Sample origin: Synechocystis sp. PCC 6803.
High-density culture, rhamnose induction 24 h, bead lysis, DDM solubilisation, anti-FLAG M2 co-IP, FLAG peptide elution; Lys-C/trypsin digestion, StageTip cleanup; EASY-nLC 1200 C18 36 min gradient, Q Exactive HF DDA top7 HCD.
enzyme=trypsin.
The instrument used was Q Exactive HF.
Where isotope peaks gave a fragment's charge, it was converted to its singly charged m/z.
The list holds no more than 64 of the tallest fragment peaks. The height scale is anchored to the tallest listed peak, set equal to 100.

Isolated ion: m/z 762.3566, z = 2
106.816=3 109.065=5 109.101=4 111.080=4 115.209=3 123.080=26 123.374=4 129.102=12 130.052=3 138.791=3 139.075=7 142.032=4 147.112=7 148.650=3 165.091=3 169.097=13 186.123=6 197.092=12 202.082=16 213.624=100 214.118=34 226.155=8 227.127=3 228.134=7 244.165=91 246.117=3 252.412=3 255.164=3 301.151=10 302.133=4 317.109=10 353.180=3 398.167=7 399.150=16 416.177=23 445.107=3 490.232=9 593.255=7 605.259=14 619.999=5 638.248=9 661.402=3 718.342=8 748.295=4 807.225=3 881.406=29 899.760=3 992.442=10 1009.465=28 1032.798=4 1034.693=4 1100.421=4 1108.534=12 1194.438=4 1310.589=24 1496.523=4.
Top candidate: VNSDVQYLDMDPK (almost certain)
Modified residues: none
Calculated monoisotopic mass: 1522.6974 Da
Error: +0.8 ppm
Matched intensity: 61%
Source protein: 3-amino-5-hydroxybenzoic acid synthase (slr1140, P73264)
Residues: 96-108
Protein's organism: Synechocystis sp.
Observed mass: 1522.699 Da
Residues the ladder does not order: V1-N2, M10-D11
Fragment matches: 244.165: y2; 214.118: b2; 881.406: y7; 1009.465: y8; 1310.589: y11; 416.177: b4; 399.150: b4-NH3; 202.082: internal NS; 605.259: y5; 197.092: b2-NH3; 129.102: y1-H2O; 1108.534: y9; 301.151: b3; 992.442: y8-NH3; 317.109: internal NSD; 490.232: y4; 226.155: y2-H2O; 718.342: y6; 398.167: b4-H2O; 147.112: y1; 228.134: internal VQ; 186.123: a2; 302.133: internal SDV